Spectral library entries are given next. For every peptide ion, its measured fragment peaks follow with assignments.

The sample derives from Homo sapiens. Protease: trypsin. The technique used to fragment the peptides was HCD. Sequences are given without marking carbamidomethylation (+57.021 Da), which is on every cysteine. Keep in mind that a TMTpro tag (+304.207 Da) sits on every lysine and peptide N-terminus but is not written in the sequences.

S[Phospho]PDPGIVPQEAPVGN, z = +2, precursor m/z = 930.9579
120.081 = 66.4
136.076 = 14.0
139.086 = 14.5
141.102 = 20.9
155.081 = 10.5
167.081 = 24.5
169.097 = 23.6
169.133 = 100.0
173.055 = 9.6 <y2-NH3>
175.119 = 23.5
181.097 = 8.0
185.056 = 12.2
190.082 = 16.3 <y2>
195.076 = 11.5
197.128 = 59.7
198.124 = 8.2
199.071 = 9.0
201.123 = 26.9
209.092 = 10.6
213.087 = 14.5
217.082 = 8.6
226.118 = 44.4
227.839 = 33.2
227.847 = 11.0
229.118 = 14.4
230.170 = 35.8
231.061 = 14.5
233.180 = 10.5
241.082 = 33.6
252.134 = 13.6
254.150 = 18.9 <internal PVG>
264.134 = 13.6
268.165 = 13.9 <internal PGI>
289.151 = 10.8 <y3>
298.140 = 13.4 <internal EAP>
305.214 = 38.5 <intact tag>
327.129 = 13.5
329.145 = 10.8 <internal QEA>
345.140 = 12.6
346.088 = 8.8
355.161 = 48.5 <internal PQE>
369.177 = 14.8 <y4-NH3>
369.261 = 29.1
374.235 = 45.0
379.125 = 21.3
386.203 = 95.4 <y4>
388.287 = 28.4
392.246 = 8.5
397.135 = 12.8
413.166 = 8.7
426.198 = 46.4 <internal PQEA>
451.319 = 71.0
453.307 = 8.9
457.239 = 18.1 <y5>
460.148 = 8.1
461.271 = 30.3
461.773 = 30.3
470.133 = 10.1
471.135 = 11.2
472.212 = 9.1 <b1>
487.298 = 11.9
488.144 = 11.6
494.825 = 44.4
496.786 = 9.0
510.219 = 9.7
558.334 = 14.2
560.343 = 8.7
580.362 = 26.3
586.315 = 73.1 <b3-H3PO4>
604.326 = 13.5
627.857 = 9.1
649.420 = 15.3
682.879 = 8.4
684.291 = 55.5 <b3>
692.881 = 9.6
727.428 = 13.7
728.433 = 14.5
737.515 = 40.8
740.389 = 22.6 <b5-H3PO4>
811.391 = 21.8 <y8>
824.482 = 29.1
825.482 = 51.7
853.473 = 43.0 <b6-H3PO4>
868.944 = 10.0
921.535 = 41.1
922.538 = 60.1
951.449 = 18.1 <b6>
952.539 = 57.1 <b7-H3PO4>
953.543 = 60.9 <b7-H3PO4+i>
980.470 = 9.6
988.640 = 17.5
988.977 = 25.9
991.558 = 10.5
995.479 = 8.0
1044.468 = 11.1
1050.518 = 37.8 <b7>
1063.010 = 13.5
1177.068 = 10.6
1307.698 = 11.5
1378.733 = 11.5
Est. probability: 99%